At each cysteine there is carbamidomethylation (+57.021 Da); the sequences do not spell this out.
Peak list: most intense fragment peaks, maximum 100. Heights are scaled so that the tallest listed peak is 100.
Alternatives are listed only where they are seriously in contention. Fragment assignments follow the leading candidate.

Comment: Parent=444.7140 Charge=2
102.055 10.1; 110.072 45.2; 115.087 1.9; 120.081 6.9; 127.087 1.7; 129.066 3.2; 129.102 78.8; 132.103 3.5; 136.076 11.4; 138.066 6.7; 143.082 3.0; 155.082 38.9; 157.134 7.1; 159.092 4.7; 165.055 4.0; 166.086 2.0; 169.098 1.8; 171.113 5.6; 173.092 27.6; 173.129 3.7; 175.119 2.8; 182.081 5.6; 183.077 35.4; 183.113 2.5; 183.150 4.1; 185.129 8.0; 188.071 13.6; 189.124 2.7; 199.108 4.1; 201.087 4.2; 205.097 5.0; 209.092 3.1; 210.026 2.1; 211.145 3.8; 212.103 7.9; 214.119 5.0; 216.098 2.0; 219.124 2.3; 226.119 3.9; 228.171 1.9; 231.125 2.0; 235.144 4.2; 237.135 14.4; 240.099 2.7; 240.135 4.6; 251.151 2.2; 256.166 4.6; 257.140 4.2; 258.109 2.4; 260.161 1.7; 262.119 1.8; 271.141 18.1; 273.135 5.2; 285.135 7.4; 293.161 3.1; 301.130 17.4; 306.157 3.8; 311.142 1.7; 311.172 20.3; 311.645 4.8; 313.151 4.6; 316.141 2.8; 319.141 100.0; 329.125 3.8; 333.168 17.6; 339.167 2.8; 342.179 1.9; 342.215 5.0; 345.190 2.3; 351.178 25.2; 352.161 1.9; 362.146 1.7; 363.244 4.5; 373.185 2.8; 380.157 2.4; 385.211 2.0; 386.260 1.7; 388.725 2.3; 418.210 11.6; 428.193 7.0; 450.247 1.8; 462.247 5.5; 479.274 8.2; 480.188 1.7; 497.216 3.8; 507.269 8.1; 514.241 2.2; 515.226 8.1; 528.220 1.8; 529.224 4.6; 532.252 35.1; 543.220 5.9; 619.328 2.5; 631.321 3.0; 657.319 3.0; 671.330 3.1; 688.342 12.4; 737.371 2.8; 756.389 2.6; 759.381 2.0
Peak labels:
* 182.081 = y1 +Y
* 319.141 = y2 +H
* 418.210 = y3 +V
* 532.252 = y4 +N
* 631.321 = y5 +V
* 688.342 = y6 +G
* 759.381 = y7 +A
* 201.087 = b2 +EA
* 258.109 = b3 +G
* 301.130 = y2-18
* 514.241 = y4-18
* 515.226 = y4-17
* 183.077 = b2-18
* 240.099 = b3-18
* 339.167 = b4-18
* 102.055 = a1
* 173.092 = a2
* 271.141 = internal GVN
* 342.179 = internal AGVN
* 351.178 = internal NVH
* 450.247 = internal VNVH
* 110.072 = immonium H
* 136.076 = immonium Y
Best candidate: EAGVNVHY - 99%
Chemical formula: C39H57N11O13; Monoisotopic mass: 887.4137 Da; Error: -0.3 ppm; Intensity explained: 46%; Bond coverage: 7 of 7; From protein: Adenosine kinase (adk-1, Q93934); Position in protein: 104-111; Taxon: Caenorhabditis elegans; Peptide ends: one end was not made by the enzyme; Stretches of unproven order: none

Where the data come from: This one is from Caenorhabditis elegans. The sample: strain: syp-4::ha(ie29); gfp::cosa-1(meIs8); genotype: HA-tagged SYP-4, GFP-tagged COSA-1; material: meiotic nuclei from germline; time: young adult (48 hours after L1); medium: peptone-enriched nematode growth medium with E. coli OP50; treatment: bait: anti-HA antibody (SYP-4::HA); extract: anti-HA immunoprecipitation, in-gel digestion. The proteins underwent chymotrypsin digestion.